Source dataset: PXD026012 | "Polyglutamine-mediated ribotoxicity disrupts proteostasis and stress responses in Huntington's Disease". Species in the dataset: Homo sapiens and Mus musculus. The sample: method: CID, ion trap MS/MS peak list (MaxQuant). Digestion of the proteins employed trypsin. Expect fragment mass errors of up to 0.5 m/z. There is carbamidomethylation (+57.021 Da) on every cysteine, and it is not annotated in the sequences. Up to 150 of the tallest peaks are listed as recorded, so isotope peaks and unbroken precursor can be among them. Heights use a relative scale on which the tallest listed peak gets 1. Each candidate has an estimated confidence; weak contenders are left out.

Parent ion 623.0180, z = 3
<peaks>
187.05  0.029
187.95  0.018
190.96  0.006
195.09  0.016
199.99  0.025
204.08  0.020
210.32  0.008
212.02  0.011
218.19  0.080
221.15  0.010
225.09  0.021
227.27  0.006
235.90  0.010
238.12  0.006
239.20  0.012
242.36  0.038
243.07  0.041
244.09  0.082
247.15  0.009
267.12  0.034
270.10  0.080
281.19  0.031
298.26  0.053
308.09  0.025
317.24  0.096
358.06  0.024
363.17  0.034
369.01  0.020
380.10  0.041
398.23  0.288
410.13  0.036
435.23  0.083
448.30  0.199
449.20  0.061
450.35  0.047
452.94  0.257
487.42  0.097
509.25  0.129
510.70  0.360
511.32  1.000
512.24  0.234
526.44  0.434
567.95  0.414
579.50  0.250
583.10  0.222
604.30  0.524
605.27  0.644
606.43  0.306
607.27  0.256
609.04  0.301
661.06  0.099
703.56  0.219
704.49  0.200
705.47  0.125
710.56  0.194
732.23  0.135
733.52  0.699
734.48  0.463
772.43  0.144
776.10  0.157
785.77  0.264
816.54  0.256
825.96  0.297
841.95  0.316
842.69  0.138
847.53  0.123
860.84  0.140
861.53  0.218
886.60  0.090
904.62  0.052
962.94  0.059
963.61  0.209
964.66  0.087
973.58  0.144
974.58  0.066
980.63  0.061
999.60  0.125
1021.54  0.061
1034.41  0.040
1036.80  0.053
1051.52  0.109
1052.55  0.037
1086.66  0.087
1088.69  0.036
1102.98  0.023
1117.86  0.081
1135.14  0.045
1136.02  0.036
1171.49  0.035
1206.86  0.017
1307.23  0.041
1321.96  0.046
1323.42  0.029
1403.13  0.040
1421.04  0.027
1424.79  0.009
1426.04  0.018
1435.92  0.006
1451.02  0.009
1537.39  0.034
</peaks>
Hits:
- IAIYELLFK[Carbamyl]EGVMVAK | probable, 90%
Monoisotopic mass: 1866.0325 Da | Error: -0.2 ppm | Share of listed intensity explained: 40% | Bonds covered: 12 of 15 | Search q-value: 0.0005 | Measured neutral mass: 1866.032 Da
Ion assignments: 733.52: y7, 604.30: y6, 526.44: y9^2, 567.95: b9^2, 841.95: y14^2, 785.77: y13^2, 452.94: y8^2, 816.54: b7, 583.10: y10^2, 703.56: b6, 963.61: b8, 448.30: y4, 710.56: b12^2, 776.10: b13^2, 860.84: b15^2, 1051.52: y9, 661.06: b11^2, 317.24: y3, 964.66: b8 isotope, 218.19: y2, 449.20: y4 isotope, 298.26: b3, 904.62: y8, 1052.55: y9 isotope